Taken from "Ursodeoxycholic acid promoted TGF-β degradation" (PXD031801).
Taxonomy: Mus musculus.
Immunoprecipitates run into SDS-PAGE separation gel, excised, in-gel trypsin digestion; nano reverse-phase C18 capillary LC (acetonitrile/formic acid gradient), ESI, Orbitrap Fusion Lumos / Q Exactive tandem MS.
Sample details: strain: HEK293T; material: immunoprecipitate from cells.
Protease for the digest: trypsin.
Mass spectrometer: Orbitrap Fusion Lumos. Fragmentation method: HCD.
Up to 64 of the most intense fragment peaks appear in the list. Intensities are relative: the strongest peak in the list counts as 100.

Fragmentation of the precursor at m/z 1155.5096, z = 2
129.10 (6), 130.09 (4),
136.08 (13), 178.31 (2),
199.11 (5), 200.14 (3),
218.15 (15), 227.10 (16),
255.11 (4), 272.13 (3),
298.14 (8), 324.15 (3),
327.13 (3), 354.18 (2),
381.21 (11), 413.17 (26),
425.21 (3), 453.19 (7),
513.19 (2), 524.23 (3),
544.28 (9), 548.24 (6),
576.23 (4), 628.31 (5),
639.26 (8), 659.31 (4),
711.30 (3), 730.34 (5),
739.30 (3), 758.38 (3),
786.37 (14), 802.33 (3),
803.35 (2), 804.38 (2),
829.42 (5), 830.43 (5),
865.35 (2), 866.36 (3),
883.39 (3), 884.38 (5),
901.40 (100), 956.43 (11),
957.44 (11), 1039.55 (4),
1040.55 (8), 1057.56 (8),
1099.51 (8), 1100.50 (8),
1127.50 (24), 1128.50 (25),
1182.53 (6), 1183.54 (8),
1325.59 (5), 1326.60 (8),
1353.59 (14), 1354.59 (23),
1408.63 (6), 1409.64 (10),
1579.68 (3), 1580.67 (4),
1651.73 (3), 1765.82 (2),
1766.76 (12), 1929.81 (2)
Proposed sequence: DRVAGESADPEPEPEADYYAK with an M+1 precursor
Assignment confidence: near certain
PTMs: none | Formula: C99H145N25O39 | Theoretical neutral mass: 2308.0131 Da | Matched intensity: 80% | Cleavages seen: 11 of 20 | Precursor neutral mass: 2309.005 Da (M+1 peak)
Marked peaks: 901.40 = b9, 413.17 = int. ADPE, 1128.50 = b11 iso1, 1127.50 = b11, 1354.59 = b13 iso1, 227.10 = int. PE, 218.15 = y2, 1353.59 = b13, 786.37 = b8, 136.08 = imm Y, 957.44 = y8 iso1, 381.21 = y3, 956.43 = y8, 1409.64 = y12 iso1, 544.28 = y4, 1183.54 = y10 iso1, 298.14 = int. PEA, 639.26 = int. PEPEAD, 1099.51 = a11, 1182.53 = y10, 1408.63 = y12, 129.10 = y1-H2O, 628.31 = b6, 199.11 = int. PE-CO, 884.38 = b9-NH3, 730.34 = y6, 130.09 = y1-NH3, 576.23 = int. PEADY, 255.11 = b2-NH3, 659.31 = y5, 272.13 = b2, 524.23 = int. PEPEA, 758.38 = a8, 425.21 = b4-NH3, 1579.68 = b15, 324.15 = int. PEP, 739.30 = int. PEADYY, 327.13 = int. YY, 200.14 = y2-H2O, 354.18 = b3-NH3